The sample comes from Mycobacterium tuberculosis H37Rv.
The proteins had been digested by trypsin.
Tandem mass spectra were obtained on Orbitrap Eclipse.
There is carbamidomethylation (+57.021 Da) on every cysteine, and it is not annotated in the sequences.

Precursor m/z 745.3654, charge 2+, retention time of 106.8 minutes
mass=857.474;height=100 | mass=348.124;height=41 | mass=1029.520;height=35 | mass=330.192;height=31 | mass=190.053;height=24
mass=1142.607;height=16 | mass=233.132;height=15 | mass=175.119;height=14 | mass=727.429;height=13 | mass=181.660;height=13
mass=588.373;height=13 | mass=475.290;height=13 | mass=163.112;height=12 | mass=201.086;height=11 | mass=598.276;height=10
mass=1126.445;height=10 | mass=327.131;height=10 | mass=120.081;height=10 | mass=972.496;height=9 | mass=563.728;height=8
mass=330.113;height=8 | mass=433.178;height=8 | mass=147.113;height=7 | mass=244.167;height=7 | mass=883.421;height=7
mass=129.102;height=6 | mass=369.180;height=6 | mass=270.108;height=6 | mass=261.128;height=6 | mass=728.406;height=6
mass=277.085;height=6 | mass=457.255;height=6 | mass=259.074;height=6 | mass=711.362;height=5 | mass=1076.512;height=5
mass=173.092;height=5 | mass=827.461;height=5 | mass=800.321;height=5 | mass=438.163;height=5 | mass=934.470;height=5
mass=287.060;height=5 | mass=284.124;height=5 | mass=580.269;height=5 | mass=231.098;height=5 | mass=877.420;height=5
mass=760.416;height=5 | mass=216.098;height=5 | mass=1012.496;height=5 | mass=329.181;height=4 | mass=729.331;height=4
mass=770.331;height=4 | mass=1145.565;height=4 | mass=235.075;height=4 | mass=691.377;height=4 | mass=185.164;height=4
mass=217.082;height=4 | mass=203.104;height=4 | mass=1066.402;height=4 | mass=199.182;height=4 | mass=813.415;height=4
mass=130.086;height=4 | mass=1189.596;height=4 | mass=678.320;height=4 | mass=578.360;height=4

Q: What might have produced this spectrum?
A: AEM[Oxidation]IGDPGDLSQIK
Certainty: confident, 99%

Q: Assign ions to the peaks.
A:
- 129.102: y1-H2O
- 130.086: y1-NH3
- 147.113: y1
- 173.092: a2
- 201.086: b2
- 216.098: int SQ
- 233.132: int M[Oxidation]I-CO
- 259.074: int EM[Oxidation]-H2O
- 261.128: int M[Oxidation]I
- 270.108: int GDP
- 277.085: int EM[Oxidation]
- 284.124: b3-CH4SO
- 327.131: int GDPG
- 329.181: int LSQ
- 330.113: b3-H2O
- 348.124: b3
- 433.178: int M[Oxidation]IGD
- 475.290: y4
- 588.373: y5
- 760.416: y7
- 857.474: y8
- 972.496: y9
- 1012.496: y10-NH3
- 1029.520: y10
- 1142.607: y11

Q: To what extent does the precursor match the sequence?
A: The calculated m/z is 745.3638, so the error is +2.2 ppm.

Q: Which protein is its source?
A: Multidrug efflux system ATP-binding protein Rv1218c (Rv1218c, O86311), residues 232 to 245.

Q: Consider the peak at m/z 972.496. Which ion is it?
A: The ion y9 accounts for m/z 972.496: the last 9 residues (DPGDLSQIK), charge 1+.